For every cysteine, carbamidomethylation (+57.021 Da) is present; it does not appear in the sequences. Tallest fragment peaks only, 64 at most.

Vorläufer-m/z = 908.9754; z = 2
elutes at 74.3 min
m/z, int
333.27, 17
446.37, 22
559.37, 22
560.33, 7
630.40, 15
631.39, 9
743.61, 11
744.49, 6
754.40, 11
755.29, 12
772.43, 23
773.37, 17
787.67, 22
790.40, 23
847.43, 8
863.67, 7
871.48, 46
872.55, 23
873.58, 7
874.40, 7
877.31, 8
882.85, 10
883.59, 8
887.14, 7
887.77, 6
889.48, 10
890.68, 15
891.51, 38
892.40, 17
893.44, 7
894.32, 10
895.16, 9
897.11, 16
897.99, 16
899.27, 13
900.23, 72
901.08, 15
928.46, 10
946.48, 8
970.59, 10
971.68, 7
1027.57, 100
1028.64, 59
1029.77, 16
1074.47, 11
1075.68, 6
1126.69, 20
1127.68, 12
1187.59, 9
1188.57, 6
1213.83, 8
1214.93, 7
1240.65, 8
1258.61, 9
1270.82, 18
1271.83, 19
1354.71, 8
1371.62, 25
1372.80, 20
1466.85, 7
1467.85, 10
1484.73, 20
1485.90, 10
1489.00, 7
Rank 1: NESDTGSVGVQIALITGR - almost certain
Mods: none; Molecular formula: C75H129N23O29; Monoisotopic mass: 1815.9327 Da; Error: +2.0 ppm; Intensity explained: 67%; Bonds covered: 12 of 17; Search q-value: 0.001; Organism: Borreliella burgdorferi; Observed mass: 1815.936 Da
Fragment assignments:
333.27,y3
446.37,y4
559.37,y5
560.33,y5 isotope
630.40,y6
743.61,y7
744.49,y7 isotope
772.43,b8-H2O
787.67,y16++
790.40,b8
847.43,b9
871.48,y8
872.55,y8 isotope
900.23,precursor-H2O++
928.46,b10-H2O
946.48,b10
970.59,y9
971.68,y9 isotope
1027.57,y10
1028.64,y10 isotope
1074.47,b11
1126.69,y11
1127.68,y11 isotope
1187.59,b12
1188.57,b12 isotope
1213.83,y12
1214.93,y12 isotope
1240.65,b13-H2O
1258.61,b13
1270.82,y13
1354.71,b14-NH3 or y14-NH3
1371.62,b14 or y14
1466.85,b15-H2O
1467.85,b15-NH3
1484.73,b15
1485.90,b15 isotope

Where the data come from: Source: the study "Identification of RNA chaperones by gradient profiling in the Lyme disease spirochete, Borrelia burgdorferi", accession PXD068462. The sample originates from Borreliella burgdorferi. The sample: run type: fraction series; strain: B31-5A4; material: cell lysate; medium: BSK-II medium; extract: glycerol gradient 10-40% fraction; fraction: fraction 7. The digesting enzyme was trypsin. For these measurements the instrument was LTQ Orbitrap Velos and fragmentation was done by CID. Fragments were measured at unit resolution, so match them within 0.5 m/z.